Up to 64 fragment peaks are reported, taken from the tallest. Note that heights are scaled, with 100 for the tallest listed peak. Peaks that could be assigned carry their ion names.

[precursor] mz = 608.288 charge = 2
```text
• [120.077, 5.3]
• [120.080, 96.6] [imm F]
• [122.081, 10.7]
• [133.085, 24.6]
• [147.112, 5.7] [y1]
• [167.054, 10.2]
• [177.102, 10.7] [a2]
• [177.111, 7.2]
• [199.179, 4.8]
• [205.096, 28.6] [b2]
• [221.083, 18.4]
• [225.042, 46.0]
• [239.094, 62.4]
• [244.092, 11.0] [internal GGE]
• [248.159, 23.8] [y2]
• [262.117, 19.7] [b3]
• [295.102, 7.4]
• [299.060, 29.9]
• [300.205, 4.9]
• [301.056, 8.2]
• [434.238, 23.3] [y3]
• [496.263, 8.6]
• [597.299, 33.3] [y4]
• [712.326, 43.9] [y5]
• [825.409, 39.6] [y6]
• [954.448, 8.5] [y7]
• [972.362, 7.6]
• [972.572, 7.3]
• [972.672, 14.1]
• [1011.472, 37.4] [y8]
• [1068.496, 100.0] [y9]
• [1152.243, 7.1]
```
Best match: FGGELDYWTK, 99%
PTMs: none
Molecular formula: C58H78N12O17
Matched intensity: 63%
Bond coverage: 9 of 9
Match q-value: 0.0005
Precursor neutral mass: 1214.561 Da

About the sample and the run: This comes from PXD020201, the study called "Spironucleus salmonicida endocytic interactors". Source species: Spironucleus salmonicida. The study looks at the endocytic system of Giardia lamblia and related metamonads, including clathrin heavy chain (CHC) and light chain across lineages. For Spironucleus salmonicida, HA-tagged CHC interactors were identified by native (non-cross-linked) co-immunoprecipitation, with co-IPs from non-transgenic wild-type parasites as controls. Experimental condition: extract: native anti-HA co-immunoprecipitation eluate. Proteins were digested with trypsin. Instrument | Orbitrap Fusion Lumos.